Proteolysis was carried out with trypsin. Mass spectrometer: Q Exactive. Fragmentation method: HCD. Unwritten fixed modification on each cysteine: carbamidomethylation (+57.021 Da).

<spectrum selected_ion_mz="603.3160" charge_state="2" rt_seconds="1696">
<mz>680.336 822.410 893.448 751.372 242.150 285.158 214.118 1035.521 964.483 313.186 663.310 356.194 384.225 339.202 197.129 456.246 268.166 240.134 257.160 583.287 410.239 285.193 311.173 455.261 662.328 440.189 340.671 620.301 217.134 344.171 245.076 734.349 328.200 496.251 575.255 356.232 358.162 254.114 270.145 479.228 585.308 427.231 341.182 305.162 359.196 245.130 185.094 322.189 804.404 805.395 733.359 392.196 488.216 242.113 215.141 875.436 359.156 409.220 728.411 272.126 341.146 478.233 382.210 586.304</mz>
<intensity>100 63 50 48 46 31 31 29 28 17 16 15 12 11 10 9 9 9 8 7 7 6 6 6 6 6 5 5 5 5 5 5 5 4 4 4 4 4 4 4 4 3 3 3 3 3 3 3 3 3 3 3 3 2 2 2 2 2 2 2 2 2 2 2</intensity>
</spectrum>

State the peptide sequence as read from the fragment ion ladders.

In neutral form, the 2+ precursor at m/z 603.3160 has a mass of 1204.617 Da.

With water plus a proton (19.018) as the starting point, the y ladder from the C-terminus reads:
y2 322.189: +303.171 = a gap consistent with F + R
y3 409.220: +87.031 = S
y4 496.251: +87.031 = S
y5 583.287: +87.036 = S
y6 680.336: +97.049 = P
y7 751.372: +71.036 = A
y8 822.410: +71.038 = A
y9 893.448: +71.038 = A
y10 964.483: +71.035 = A
y11 1035.521: +71.038 = A
How far from the last y ion to MH+? 170.10 = a gap consistent with A + V, or G + L/I

Reading the b ions from the N-terminus, with a proton (1.007) as the start:
b 242.150: +241.143 = a gap consistent with L/I + Q
b 313.186: +71.036 = A
b 384.225: +71.039 = A
b 455.261: +71.036 = A

Together the steps give {170.10}AAAAAPSSS{303.171}, with each open stretch written as its mass.

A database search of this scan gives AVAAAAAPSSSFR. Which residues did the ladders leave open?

170.10 = AV (calculated 170.106)
303.171 = FR (calculated 303.170)
Peptide mass: 1204.620 Da (calculated).

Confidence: 0.99
Marked peaks: PS internal 185.094; AAA internal 214.118; AAP internal 240.134; b3 242.150; PSS-H2O internal 254.114; PSS internal 272.126; AAAA internal 285.158; a4 285.193; y2-NH3 305.162; AAAP internal 311.173; b4 313.186; y2 322.189; y6^2 340.671; a5 356.232; PSSS internal 359.156; b5 384.225; y3-NH3 392.196; y3 409.220; b6 455.261; y4-NH3 479.228; y4 496.251; y5 583.287; y6-H2O 662.328; y6-NH3 663.310; y6 680.336; y7-H2O 733.359; y7-NH3 734.349; y7 751.372; y8-H2O 804.404; y8 822.410; y9-H2O 875.436; y9 893.448; y10 964.483; y11 1035.521